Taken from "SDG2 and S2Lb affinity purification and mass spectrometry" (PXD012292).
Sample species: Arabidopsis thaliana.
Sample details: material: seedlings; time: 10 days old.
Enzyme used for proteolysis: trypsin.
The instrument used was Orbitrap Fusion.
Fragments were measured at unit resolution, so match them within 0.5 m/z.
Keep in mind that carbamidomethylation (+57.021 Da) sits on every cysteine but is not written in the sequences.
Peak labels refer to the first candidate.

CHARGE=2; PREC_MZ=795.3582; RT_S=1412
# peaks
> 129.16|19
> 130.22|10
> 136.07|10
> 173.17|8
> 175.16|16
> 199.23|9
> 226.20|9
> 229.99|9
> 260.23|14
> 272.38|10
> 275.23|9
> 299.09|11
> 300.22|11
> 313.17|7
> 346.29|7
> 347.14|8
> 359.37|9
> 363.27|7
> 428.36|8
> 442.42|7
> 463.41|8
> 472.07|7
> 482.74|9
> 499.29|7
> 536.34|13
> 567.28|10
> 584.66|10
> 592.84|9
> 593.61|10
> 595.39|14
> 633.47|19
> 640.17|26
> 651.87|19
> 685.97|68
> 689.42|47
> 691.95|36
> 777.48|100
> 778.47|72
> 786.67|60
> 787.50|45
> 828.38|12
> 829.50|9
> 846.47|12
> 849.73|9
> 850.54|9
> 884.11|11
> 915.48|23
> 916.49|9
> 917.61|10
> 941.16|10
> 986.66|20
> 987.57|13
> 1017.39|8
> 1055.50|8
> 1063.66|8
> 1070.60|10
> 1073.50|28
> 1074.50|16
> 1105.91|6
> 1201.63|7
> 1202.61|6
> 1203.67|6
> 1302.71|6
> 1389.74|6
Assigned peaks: y3 +SEK (363.27); y7 (828.38); y8 +S (915.48); y9 +A (986.66); y10 +S (1073.50); y11 +Q (1201.63); y12 +T (1302.71); y12^2+ (651.87); y13 +S (1389.74); y1-18 (129.16); y3-17 (346.29); y10-18 (1055.50); b5-18 (499.29); b11-17 (1063.66); a2 (173.17); a3 (260.23); parent-18^2+ (786.67); y8 13C (916.49); y9 13C (987.57); y10 13C (1074.50); y11 13C (1202.61)
Candidate: LSSTQSASSACFSEK (0.99)
Molecular formula: C64H104N18O27S; Theoretical neutral mass: 1588.7039 Da; Precursor mass error: -1.3 ppm; Explained intensity: 29%; Backbone bonds with an ion: 8 of 14; Precursor neutral mass: 1588.702 Da; Residues the ladder does not order: L1-S2, S9-F12, S13-K15